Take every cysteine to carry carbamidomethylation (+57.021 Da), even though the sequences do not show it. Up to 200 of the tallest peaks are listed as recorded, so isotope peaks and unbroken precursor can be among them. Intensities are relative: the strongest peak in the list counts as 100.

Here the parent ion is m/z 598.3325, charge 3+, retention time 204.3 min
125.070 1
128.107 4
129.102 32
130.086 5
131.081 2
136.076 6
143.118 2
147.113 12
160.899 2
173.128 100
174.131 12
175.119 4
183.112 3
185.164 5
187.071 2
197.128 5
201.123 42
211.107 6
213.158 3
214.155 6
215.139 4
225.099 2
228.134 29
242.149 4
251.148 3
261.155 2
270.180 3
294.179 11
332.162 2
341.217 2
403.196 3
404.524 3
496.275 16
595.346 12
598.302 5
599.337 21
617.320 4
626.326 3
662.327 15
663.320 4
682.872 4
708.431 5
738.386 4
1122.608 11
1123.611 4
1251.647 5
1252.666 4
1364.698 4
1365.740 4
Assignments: y1 (147.113), y2 (294.179), y4 (496.275), y5 (595.346), y6 (708.431), y10 (1122.608), y11 (1251.647), y11^2 (626.326), y12^2 (682.872), b2 (201.123), y1-H2O (129.102), y1-NH3 (130.086), y11-H2O^2 (617.320), y13-NH3^2 (738.386), b2-H2O (183.112), a2 (173.128), internal LV-CO (185.164), internal EG (187.071), internal LV (213.158), internal QL-CO (214.155), internal VQ (228.134), internal QL (242.149), internal VQL (341.217), a2 iso1 (174.131), y10 iso1 (1123.611)
Putative peptide: TVVQLEGDNKLVTTFK with an M+1 precursor
Reliability: 90%
Calculated mass: 1790.9778 Da; Cleavages seen: 9 of 15; Source protein: Fatty acid-binding protein, liver (FABP1, P07148); Residues: 81-96

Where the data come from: Organism(s): Homo sapiens. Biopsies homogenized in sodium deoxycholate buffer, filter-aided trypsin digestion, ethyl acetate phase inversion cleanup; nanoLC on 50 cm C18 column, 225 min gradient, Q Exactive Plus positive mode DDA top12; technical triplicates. Experimental condition: material: colon mucosa biopsy; clinical group: rheumatoid arthritis, gastrointestinal healthy; method: label-free LC-MS/MS, Q Exactive Plus, positive DDA. Digestion was done with trypsin. Ions fragmented via HCD.